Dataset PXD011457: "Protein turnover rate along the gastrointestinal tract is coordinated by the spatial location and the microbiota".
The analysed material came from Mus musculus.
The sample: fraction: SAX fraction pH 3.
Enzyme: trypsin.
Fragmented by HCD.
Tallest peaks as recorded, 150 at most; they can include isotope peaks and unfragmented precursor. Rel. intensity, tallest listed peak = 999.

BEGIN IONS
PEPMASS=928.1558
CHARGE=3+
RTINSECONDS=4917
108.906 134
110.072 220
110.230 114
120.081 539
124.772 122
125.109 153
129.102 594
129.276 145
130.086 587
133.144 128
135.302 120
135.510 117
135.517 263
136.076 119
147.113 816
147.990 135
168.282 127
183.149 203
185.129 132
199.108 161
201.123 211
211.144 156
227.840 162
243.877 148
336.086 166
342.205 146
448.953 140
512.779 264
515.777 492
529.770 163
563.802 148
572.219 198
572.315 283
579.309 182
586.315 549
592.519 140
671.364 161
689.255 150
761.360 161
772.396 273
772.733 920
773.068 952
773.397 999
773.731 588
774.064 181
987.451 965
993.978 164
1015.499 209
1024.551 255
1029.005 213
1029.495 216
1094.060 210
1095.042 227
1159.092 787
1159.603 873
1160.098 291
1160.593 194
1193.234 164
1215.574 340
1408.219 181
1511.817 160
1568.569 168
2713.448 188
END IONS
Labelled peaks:
147.113,y1 +K
761.360,y6
987.451,y8 +PE
1215.574,y10 +DL
211.144,b2 +LP
1024.551,b9
512.779,b9(2+)
586.315,b10(2+) +F
671.364,b12(2+) +VA
129.102,y1-H2O
130.086,y1-NH3
183.149,a2
110.072,H immonium
120.081,F immonium
136.076,Y immonium
Putative IDs:
1) LPLTRSQNNFVAILDLPEGEHQYK (prob. 0.90)
Elemental formula: C125H196N34O38
Monoisotopic mass: 2781.4450 Da
Intensity explained: 32%
Bond coverage: 8 of 23
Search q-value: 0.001
Protein's organism: Mus musculus
Measured neutral mass: 2781.446 Da
Order not shown by the fragments: L1-P2, L3-N9, V11-A12, D15-L16, P17-E18, G19-Y23